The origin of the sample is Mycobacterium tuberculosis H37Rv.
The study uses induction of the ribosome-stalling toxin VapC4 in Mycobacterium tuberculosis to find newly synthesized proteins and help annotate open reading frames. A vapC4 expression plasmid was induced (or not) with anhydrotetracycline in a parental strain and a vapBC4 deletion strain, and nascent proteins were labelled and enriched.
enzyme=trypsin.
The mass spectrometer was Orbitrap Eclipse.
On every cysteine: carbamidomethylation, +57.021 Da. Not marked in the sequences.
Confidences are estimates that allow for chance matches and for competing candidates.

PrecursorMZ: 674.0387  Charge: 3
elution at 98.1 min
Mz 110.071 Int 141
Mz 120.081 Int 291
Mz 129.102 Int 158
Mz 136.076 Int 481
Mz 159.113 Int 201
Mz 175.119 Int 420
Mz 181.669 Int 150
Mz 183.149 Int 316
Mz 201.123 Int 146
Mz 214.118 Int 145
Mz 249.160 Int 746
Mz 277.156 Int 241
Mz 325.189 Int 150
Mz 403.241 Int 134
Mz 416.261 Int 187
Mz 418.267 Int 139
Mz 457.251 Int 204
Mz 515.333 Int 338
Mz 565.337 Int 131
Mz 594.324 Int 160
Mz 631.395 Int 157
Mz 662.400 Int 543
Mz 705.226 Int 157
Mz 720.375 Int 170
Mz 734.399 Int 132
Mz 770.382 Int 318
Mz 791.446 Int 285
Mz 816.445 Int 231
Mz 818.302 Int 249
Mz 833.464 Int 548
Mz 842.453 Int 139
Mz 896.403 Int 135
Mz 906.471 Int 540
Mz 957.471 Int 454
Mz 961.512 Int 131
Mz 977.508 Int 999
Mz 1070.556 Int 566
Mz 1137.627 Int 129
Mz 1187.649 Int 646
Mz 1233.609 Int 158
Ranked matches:
1) VNGVVGHGIPIADEFVQIR | 99%
Mods: none | Monoisotopic mass: 2019.0902 Da | Precursor error: +2.0 ppm | Explained intensity: 51% | Bonds covered: 10 of 18 | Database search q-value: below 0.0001 | Protein: Uncharacterized oxidoreductase Rv2900c (Rv2900c, P9WJP9) | Protein positions: 284-302
Assignments: 175.119 [y1+], 416.261 [y3+], 515.333 [y4+], 662.400 [y5+], 791.446 [y6+], 906.471 [y7+], 977.508 [y8+], 1187.649 [y10+], 594.324 [y10++], 214.118 [b2+], 720.375 [b8+], 833.464 [b9+], 816.445 [b9-NH3+], 457.251 [b10-NH3++], 110.071 [imm H], 120.081 [imm F]
Looks chimeric with: LYLDNYFSIAK, 2+, precursor 673.85. Ions: 277.156 [b2+], 418.267 [y4+], 565.337 [y5+], 957.471 [y8+], 1070.556 [y9+], 1233.609 [y10+]